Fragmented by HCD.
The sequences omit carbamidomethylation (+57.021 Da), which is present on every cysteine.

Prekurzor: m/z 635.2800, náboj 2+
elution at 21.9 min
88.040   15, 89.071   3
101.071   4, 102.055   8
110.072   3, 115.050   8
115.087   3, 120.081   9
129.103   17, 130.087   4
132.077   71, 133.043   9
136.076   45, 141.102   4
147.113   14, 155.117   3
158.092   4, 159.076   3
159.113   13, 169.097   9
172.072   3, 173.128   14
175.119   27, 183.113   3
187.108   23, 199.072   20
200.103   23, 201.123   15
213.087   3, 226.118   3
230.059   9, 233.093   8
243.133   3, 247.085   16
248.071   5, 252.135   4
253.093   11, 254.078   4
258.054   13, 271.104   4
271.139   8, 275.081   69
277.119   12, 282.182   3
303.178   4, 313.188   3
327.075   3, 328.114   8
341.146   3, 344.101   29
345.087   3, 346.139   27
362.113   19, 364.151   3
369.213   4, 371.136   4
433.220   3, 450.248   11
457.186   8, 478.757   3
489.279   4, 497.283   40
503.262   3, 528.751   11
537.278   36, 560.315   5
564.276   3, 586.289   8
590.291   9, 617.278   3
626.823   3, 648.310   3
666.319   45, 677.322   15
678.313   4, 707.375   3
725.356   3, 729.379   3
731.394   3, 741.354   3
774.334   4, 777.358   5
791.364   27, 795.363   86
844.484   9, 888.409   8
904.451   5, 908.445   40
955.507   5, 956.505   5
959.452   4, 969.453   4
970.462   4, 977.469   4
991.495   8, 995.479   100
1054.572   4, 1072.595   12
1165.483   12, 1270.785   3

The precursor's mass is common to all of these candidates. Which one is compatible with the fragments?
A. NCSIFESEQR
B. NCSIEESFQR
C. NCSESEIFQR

Final answer: B, NCSIEESFQR. b and y ions that find a matching peak: 7 for A, 10 for B and 7 for C.

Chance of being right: 0.99
Peak assignments:
m/z 101.071: imm. Q
m/z 102.055: imm. E
m/z 120.081: imm. F
m/z 133.043: imm. C(cam)
m/z 158.092: y1-NH3
m/z 173.128: internal SI-CO
m/z 175.119: y1
m/z 183.113: internal SI-H2O
m/z 201.123: internal SI
m/z 230.059: internal CS-H2O
m/z 243.133: internal IE
m/z 247.085: a2
m/z 248.071: internal CS
m/z 258.054: b2-NH3
m/z 275.081: b2
m/z 303.178: y2
m/z 344.101: b3-H2O
m/z 345.087: b3-NH3
m/z 346.139: internal ESF-H2O
m/z 362.113: b3
m/z 364.151: internal ESF
m/z 433.220: y3-NH3
m/z 450.248: y3
m/z 457.186: b4-H2O
m/z 537.278: y4
m/z 648.310: y5-H2O
m/z 666.319: y5
m/z 777.358: y6-H2O
m/z 795.363: y6
m/z 908.445: y7
m/z 977.469: y8-H2O
m/z 995.479: y8